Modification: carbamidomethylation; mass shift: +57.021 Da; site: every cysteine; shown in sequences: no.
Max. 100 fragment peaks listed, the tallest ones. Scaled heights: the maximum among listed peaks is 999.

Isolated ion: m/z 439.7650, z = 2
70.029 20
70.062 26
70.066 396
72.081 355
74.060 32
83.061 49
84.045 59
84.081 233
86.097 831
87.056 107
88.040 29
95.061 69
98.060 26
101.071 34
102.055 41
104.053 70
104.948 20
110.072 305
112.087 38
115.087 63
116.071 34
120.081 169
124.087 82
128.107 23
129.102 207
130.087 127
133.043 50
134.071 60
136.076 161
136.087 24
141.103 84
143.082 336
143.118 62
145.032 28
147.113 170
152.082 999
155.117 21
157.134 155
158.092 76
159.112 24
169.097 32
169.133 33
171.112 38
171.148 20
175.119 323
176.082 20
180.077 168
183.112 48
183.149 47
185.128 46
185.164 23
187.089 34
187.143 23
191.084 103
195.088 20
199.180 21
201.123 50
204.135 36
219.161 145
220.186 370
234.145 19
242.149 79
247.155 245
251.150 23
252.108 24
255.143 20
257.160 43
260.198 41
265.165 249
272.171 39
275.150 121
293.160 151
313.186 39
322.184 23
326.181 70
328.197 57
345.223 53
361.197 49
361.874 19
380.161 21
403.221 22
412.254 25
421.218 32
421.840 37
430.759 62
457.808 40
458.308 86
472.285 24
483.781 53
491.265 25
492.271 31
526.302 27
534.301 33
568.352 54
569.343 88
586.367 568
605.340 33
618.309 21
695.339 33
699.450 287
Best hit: [Acetyl]-HIQLAVR (45%); or [Acetyl]-HLQLAVR (45%)
The sequence fits with Ile and with Leu.
Measured neutral mass: 877.515 Da
Fragment ions for the first candidate:
m/z 72.081: Imm-V
m/z 84.045: Imm-Q-NH3
m/z 86.097: Imm-L/I
m/z 101.071: Imm-Q
m/z 110.072: Imm-H
m/z 112.087: Imm-R-NH3
m/z 143.118: int. AV-CO
m/z 152.082: a1
m/z 157.134: int. LA-CO
m/z 158.092: y1-NH3
m/z 171.112: int. AV
m/z 175.119: y1
m/z 180.077: b1
m/z 185.128: int. LA
m/z 242.149: int. IQ
m/z 257.160: y2-NH3
m/z 265.165: a2
m/z 275.150: b2-H2O
m/z 293.160: b2
m/z 313.186: int. QLA
m/z 328.197: y3-NH3
m/z 345.223: y3
m/z 412.254: int. QLAV
m/z 421.218: b3
m/z 430.759: prec-H2O 2+
m/z 458.308: y4
m/z 534.301: b4
m/z 569.343: y5-NH3
m/z 586.367: y5
m/z 605.340: b5
m/z 699.450: y6

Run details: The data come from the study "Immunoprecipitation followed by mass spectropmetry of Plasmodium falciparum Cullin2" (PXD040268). The biological material was derived from Plasmodium falciparum 3D7. Sample conditions: material: asexual blood-stage parasites (saponin-isolated); genotype: PfCullin-2-cDDHA knock-in (HA-tagged); treatment: bait PfCullin-2-HA; extract: anti-HA immunoprecipitate. Digested with trypsin. How were the spectra acquired? On Q Exactive HF, using HCD.